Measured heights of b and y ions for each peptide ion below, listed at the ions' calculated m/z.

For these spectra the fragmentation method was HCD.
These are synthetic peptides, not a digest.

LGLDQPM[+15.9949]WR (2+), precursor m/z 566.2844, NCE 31
171.113,"2099" [b2]
175.119,"1999" [y1]
284.197,"1000" [b3]
361.198,"800" [y2]
367.176,"300" [y5^2]
399.224,"1800" [b4]
424.690,"100" [y6^2]
481.232,"500" [y7^2]
508.234,"400" [y3]
509.742,"400" [y8^2]
527.282,"400" [b5]
605.286,"9999" [y4]
733.345,"3100" [y5]
848.372,"4799" [y6]
961.456,"600" [y7]
1018.477,"2400" [y8]

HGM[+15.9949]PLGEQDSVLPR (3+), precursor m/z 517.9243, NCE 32
171.565,"800" [b3^2]
175.119,"1500" [y1]
195.088,"900" [b2]
220.092,"100" [b4^2]
272.172,"4799" [y2]
276.634,"1400" [b5^2]
305.144,"1400" [b6^2]
342.123,"8398" [b3]
369.666,"600" [b7^2]
385.256,"7299" [y3]
439.176,"1500" [b4]
484.324,"4699" [y4]
491.208,"200" [b9^2]
552.260,"5698" [b5]
571.356,"8998" [y5]
609.281,"3701" [b6]
686.383,"9999" [y6]
738.324,"3300" [b7]
814.442,"2800" [y7]
866.383,"700" [b8]
943.484,"400" [y8]
981.409,"200" [b9]
1000.506,"2199" [y9]
1068.442,"500" [b10]

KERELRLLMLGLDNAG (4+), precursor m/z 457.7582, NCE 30
147.076,"700" [y2]
390.566,"500" [b9^3]
428.260,"500" [b10^3]
447.267,"2199" [b11^3]
484.962,"300" [b12^3]
519.825,"500" [b8^2]
523.304,"1300" [b13^3]
561.319,"200" [b14^3]
584.998,"100" [b15^3]
585.345,"2300" [b9^2]
641.887,"2099" [b10^2]
670.398,"9999" [b11^2]
726.940,"2600" [b12^2]
784.453,"5698" [b13^2]
785.940,"400" [y14^2]
841.475,"300" [b14^2]

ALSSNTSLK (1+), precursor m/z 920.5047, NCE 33
147.113,"3401" [y1]
185.128,"3200" [b2]
260.197,"2900" [y2]
272.160,"2400" [b3]
347.229,"9101" [y3]
448.277,"9999" [y4]
473.235,"1700" [b5]
562.320,"5200" [y5]
574.283,"3000" [b6]
649.352,"5898" [y6]
661.315,"2900" [b7]
736.384,"9999" [y7]
774.399,"900" [b8]
849.468,"1300" [y8]

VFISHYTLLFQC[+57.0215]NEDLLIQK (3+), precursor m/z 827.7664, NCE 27
147.113,"3601" [y1]
247.144,"1000" [b2]
275.171,"3798" [y2]
388.255,"2700" [y3]
501.340,"2300" [y4]
614.424,"1000" [y5]
704.350,"1000" [y11^2]
729.451,"2600" [y6]
747.382,"1300" [b6]
755.382,"800" [b12^2]
848.430,"3100" [b7]
858.493,"900" [y7]
961.514,"4399" [b8]
972.536,"4799" [y8]
1074.598,"9999" [b9]
1132.567,"6699" [y9]
1221.667,"3300" [b10]
1260.625,"2600" [y10]
1349.725,"1200" [b11]
1407.694,"900" [y11]

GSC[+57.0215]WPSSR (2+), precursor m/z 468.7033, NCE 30
145.061,"300" [b2]
175.119,"300" [y1]
223.622,"100" [y4^2]
262.151,"200" [y2]
305.091,"1100" [b3]
349.183,"400" [y3]
396.677,"400" [y6^2]
446.236,"9999" [y4]
632.315,"3601" [y5]
792.346,"1000" [y6]

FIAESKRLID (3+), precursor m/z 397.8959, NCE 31
134.045,"600" [y1]
247.129,"400" [y2]
261.160,"800" [b2]
322.708,"100" [y5^2]
366.224,"3401" [y6^2]
430.745,"1400" [y7^2]
466.264,"9999" [y8^2]
516.314,"900" [y4]
522.806,"3000" [y9^2]
644.409,"700" [y5]
731.441,"4099" [y6]
860.484,"1700" [y7]
931.521,"1000" [y8]

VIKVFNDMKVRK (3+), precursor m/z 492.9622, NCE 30
147.113,"1100" [y1]
213.160,"1000" [b2]
265.692,"200" [y4^2]
303.214,"300" [y2]
331.213,"2099" [y5^2]
341.255,"200" [b3]
388.726,"100" [y6^2]
402.282,"900" [y3]
440.323,"400" [b4]
445.747,"400" [y7^2]
519.282,"1899" [y8^2]
530.377,"800" [y4]
568.816,"4899" [y9^2]
632.863,"9999" [y10^2]
661.418,"500" [y5]
689.405,"1400" [y11^2]
776.445,"300" [y6]
816.461,"500" [b7]
890.488,"400" [y7]
1037.556,"800" [y8]
1136.625,"300" [y9]

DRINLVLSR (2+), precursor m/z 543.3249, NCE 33
175.119,"1500" [y1]
262.151,"300" [y2]
272.135,"500" [b2]
375.235,"500" [y3]
474.303,"600" [y4]
485.811,"9999" [y8^2]
587.388,"400" [y5]
612.346,"500" [b5]
701.430,"900" [y6]
711.415,"700" [b6]
814.515,"1000" [y7]
824.499,"500" [b7]
911.531,"400" [b8]

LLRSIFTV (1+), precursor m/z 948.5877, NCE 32
227.175,"4699" [b2]
383.277,"9999" [b3]
470.309,"4499" [b4]
730.461,"3000" [b6]
831.509,"4699" [b7]

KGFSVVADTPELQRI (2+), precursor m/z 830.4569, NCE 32
186.124,"1200" [b2]
288.203,"800" [y2]
333.192,"2700" [b3]
416.262,"800" [y3]
420.224,"1700" [b4]
519.293,"4799" [b5]
529.346,"1800" [y4]
618.361,"3200" [b6]
658.388,"200" [y5]
689.398,"1300" [b7]
755.441,"4499" [y6]
764.910,"900" [b14^2]
804.425,"2400" [b8]
856.489,"9999" [y7]
905.473,"800" [b9]
971.516,"3899" [y8]
1042.553,"7900" [y9]
1131.568,"300" [b11]
1141.621,"7797" [y10]
1240.690,"1600" [y11]
1244.652,"200" [b12]
1327.722,"1600" [y12]
1474.790,"300" [y13]
1531.812,"500" [y14]